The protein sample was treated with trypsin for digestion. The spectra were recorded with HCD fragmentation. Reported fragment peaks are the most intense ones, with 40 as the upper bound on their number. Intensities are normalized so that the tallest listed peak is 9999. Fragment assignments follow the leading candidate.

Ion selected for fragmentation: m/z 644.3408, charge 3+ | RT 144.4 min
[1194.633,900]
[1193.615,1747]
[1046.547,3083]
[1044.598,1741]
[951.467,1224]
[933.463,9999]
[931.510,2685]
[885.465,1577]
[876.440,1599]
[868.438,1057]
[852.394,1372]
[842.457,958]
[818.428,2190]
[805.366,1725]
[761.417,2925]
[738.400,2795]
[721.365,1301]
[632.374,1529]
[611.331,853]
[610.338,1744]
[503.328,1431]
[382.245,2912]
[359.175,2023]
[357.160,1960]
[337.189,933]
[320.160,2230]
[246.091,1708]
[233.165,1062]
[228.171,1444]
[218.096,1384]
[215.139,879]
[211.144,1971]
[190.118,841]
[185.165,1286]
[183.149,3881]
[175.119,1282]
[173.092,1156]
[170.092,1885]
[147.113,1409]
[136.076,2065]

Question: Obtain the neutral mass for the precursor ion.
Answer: The neutral mass is 1930.001 Da, from (m/z − 1.00728) × 3.

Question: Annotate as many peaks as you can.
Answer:
- y1, 147.113
- y4, 503.328
- y5, 632.374
- y6, 761.417
- y7, 876.440
- y8, 933.463
- y9, 1046.547
- y10, 1193.615
- b3, 382.245
- b5, 610.338
- b6, 738.400
- b7, 885.465
- b6-NH3, 721.365
- b7-NH3, 868.438
- internal-PMQ, 357.160

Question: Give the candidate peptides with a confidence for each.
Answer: {"[Carbamyl]-PIKPMQFLGDEETVRK": "very strong, 99%"}

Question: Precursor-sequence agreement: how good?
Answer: +1.2 ppm, based on a calculated m/z of 644.3400.

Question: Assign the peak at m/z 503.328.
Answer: m/z 503.328: y4, the last 4 residues (TVRK), charge 1+.